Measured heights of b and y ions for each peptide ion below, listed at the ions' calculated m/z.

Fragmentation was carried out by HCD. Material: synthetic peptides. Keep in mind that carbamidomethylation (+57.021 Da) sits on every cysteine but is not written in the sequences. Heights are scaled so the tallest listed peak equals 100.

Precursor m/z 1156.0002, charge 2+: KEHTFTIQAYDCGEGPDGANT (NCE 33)
pic 234.108 / 19 = y2
pic 395.204 / 34 = b3
pic 496.251 / 18 = b4
pic 574.247 / 77 = y6
pic 631.268 / 100 = y7
pic 643.320 / 54 = b5
pic 744.367 / 44 = b6
pic 857.452 / 91 = b7
pic 985.510 / 53 = b8
pic 1056.547 / 47 = b9
pic 1219.611 / 43 = b10
pic 1334.638 / 19 = b11

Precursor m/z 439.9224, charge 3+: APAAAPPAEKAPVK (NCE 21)
pic 147.113 / 7 = y1
pic 169.097 / 31 = b2
pic 240.134 / 15 = b3
pic 311.171 / 10 = b4
pic 382.208 / 8 = b5
pic 468.779 / 57 = y9++
pic 479.261 / 3 = b6
pic 504.298 / 22 = y10++
pic 539.816 / 34 = y11++
pic 575.335 / 100 = y12++
pic 623.861 / 14 = y13++
pic 839.499 / 4 = y8
pic 936.551 / 3 = y9

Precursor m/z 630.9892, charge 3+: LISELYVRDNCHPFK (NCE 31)
pic 147.113 / 7 = y1
pic 227.175 / 11 = b2
pic 294.181 / 1 = y2
pic 391.234 / 18 = y3
pic 668.317 / 5 = y10++
pic 724.859 / 10 = y11++
pic 789.380 / 7 = y12++
pic 802.366 / 1 = y6
pic 832.896 / 100 = y13++
pic 889.438 / 11 = y14++